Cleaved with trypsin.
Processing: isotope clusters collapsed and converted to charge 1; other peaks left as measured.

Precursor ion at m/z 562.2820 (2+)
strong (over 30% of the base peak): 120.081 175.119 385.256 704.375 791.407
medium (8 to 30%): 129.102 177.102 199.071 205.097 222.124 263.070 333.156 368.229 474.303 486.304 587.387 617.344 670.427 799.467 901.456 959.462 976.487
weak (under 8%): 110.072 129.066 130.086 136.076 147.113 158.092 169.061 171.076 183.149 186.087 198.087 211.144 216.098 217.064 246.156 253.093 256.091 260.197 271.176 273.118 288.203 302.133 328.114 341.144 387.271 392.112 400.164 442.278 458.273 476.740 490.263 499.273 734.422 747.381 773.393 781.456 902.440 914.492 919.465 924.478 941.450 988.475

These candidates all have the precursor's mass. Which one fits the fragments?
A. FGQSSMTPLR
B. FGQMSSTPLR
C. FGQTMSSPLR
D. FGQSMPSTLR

A.

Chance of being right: 99%
Annotation:
120.081	immonium F
158.092	y1-NH3
175.119	y1
177.102	a2
183.149	int(PL-CO)
186.087	int(GQ)
198.087	int(QS-H2O)
205.097	b2
211.144	int(PL)
216.098	int(QS)
271.176	y2-NH3
273.118	int(GQS)
288.203	y2
333.156	b3
368.229	y3-NH3
385.256	y3
486.304	y4
617.344	y5
704.375	y6
773.393	y7-H2O
791.407	y7
901.456	y8-H2O
902.440	y8-NH3
919.465	y8
959.462	y9-NH3
976.487	y9